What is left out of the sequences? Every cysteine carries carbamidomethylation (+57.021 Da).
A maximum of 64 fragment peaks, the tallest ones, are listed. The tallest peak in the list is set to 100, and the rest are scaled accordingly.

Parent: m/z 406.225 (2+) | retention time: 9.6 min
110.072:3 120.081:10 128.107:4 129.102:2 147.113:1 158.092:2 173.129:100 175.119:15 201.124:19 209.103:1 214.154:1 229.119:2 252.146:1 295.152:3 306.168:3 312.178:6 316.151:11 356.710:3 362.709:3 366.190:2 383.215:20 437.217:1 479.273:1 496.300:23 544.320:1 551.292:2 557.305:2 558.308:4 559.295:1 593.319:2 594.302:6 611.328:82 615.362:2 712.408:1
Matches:
1. SIDIAHR: secure
Modifications: none | Elemental formula: C34H58N12O11 | Calculated mass: 810.4348 Da | Bonds covered: 6 of 6 | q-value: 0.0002 | Precursor neutral mass: 810.435 Da | Order not fixed by the main ion series: none
Interpreted peaks: imm(H) = 110.072, y1-NH3 = 158.092, a2 = 173.129, y1 = 175.119, b2 = 201.124, int AH = 209.103, int ID = 229.119, y2-NH3 = 295.152, y5++ = 306.168, y2 = 312.178, b3 = 316.151, y6++ = 362.709, y3-NH3 = 366.190, y3 = 383.215, int DIAH = 437.217, y4-NH3 = 479.273, y4 = 496.300, y5-H2O = 593.319, y5-NH3 = 594.302, y5 = 611.328

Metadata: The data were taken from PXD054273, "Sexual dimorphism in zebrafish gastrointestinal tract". Organism of origin: Danio rerio. Sample details: material: gastrointestinal tract. Proteins were proteolysed with trypsin. Instrument: Q Exactive HF (fragmentation by HCD).